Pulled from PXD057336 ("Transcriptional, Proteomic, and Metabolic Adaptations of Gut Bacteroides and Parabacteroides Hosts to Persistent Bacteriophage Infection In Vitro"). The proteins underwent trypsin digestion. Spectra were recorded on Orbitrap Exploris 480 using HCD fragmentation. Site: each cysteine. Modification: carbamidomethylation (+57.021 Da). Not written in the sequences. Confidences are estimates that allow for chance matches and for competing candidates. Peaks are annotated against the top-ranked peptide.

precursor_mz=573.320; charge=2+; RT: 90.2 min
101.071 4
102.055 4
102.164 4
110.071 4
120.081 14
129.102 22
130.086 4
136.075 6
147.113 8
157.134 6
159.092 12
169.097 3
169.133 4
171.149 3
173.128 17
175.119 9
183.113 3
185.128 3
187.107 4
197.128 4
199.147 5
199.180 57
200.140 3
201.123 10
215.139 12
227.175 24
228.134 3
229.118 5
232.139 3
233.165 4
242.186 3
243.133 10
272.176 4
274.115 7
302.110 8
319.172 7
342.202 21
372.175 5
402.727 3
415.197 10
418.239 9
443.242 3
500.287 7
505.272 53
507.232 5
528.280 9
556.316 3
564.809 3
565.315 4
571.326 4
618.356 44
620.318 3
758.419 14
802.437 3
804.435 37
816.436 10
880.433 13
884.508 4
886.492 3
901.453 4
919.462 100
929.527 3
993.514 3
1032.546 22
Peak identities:
ion	m/z
y1	175.12
y2	232.14
y3	319.17
y4	418.24
y5	505.27
y6	618.36
y7	804.44
y8	919.46
y9	1032.55
b2	227.18
b3	342.20
b4	528.28
y8-H2O	901.45
a2	199.18
a4	500.29
p-NH3^2+	564.81
int. SV-H2O	169.10
int. LS-CO	173.13
int. LS-H2O	183.11
int. SV	187.11
int. LS	201.12
int. LD	229.12
int. LDW	415.20
immonium W	159.09
p-NH3^2+ iso1	565.32
Proposed sequence: ILDWLSVSGR (99%)
Modified residues: none; Formula: C52H84N14O15; Calculated mass: 1144.6241 Da; Cleavages seen: 9 of 9; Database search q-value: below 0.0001; Precursor neutral mass: 1144.625 Da